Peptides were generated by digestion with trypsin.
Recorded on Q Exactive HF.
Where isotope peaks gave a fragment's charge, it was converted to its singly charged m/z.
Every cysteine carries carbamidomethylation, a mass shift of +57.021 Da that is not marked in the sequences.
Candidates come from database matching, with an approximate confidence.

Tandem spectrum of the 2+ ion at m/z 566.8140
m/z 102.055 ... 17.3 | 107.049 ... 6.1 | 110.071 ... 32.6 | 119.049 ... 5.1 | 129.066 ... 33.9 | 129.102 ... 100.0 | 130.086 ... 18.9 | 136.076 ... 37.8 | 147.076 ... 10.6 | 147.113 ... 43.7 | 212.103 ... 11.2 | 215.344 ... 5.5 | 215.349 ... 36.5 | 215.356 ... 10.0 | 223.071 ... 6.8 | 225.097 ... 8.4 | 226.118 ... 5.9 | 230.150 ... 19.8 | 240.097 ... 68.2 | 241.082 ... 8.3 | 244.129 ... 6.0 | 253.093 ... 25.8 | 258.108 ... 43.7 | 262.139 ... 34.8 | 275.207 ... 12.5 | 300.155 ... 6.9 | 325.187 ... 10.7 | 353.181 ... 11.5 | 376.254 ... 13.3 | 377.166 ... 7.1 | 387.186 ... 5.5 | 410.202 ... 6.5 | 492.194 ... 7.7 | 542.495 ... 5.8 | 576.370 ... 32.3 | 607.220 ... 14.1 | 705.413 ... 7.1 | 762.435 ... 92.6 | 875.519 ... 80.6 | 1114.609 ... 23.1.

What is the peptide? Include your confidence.
EQLGESITKK, probability 0.99

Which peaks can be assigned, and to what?
102.055 → a1
129.102 → y1-H2O
130.086 → y1-NH3
147.113 → y1
230.150 → internal TK
240.097 → b2-H2O
241.082 → b2-NH3
258.108 → b2
275.207 → y2
300.155 → internal LGE
353.181 → b3-H2O
376.254 → y3
387.186 → internal LGES
410.202 → b4-H2O
576.370 → y5
705.413 → y6
762.435 → y7
875.519 → y8

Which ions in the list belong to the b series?
b2.

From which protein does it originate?
DNA-binding protein HU (hup, P73418), residues 16 to 25.